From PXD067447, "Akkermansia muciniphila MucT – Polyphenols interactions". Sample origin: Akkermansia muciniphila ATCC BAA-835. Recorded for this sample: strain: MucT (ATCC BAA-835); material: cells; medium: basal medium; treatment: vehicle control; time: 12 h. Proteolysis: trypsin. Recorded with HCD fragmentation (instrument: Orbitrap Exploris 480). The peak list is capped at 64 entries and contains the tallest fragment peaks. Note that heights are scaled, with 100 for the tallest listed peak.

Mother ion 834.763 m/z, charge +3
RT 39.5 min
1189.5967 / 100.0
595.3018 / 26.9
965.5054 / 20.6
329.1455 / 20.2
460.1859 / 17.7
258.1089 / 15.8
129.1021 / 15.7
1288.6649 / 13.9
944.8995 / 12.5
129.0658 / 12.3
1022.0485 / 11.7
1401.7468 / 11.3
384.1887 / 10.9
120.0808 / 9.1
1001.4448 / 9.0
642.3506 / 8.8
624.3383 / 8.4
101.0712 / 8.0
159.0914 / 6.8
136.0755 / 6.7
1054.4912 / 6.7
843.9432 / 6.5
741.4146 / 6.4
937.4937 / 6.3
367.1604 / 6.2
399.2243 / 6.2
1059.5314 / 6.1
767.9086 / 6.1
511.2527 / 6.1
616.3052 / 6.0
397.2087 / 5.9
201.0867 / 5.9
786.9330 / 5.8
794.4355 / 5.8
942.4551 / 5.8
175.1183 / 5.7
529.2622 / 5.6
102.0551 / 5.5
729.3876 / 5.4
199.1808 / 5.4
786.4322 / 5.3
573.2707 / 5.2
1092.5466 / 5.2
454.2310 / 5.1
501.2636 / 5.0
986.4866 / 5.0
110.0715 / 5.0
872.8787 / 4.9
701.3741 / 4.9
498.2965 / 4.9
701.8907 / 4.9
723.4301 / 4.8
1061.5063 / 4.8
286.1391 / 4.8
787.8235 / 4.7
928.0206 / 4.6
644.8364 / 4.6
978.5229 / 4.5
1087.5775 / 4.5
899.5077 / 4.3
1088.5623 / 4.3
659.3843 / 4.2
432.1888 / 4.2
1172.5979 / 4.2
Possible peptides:
1) GAEAMIGSVDGILVPGGFGDRGIEGK, probability 0.90
Mods: none
Theoretical neutral mass: 2501.2584 Da
Explained intensity: 61%
Protein match: CTP synthase (pyrG, B2ULX0)
Observed mass: 2501.267 Da
Residues whose order the peaks leave open: G1-A2, G7-V9, G11-I12, G16-D20, R21-K26
Labelled peaks: a2 101.0712, imm E 102.0551, imm F 120.0808, b2 129.0658, y1-H2O 129.1021, int(AE) 201.0867, b3 258.1089, int(DGI) 286.1391, b4 329.1455, int(DGIL) 399.2243, a5 432.1888, b5 460.1859, b6 573.2707, y12++ 595.3018, y13++ 644.8364, y6 659.3843, y14++ 701.3741, y16++ 786.4322, y16++ isotope 786.9330, y17++ 843.9432, y20++ 965.5054, y21++ 1022.0485, y22++ 1087.5775, y11 1092.5466, y12 1189.5967, y13 1288.6649, y14 1401.7468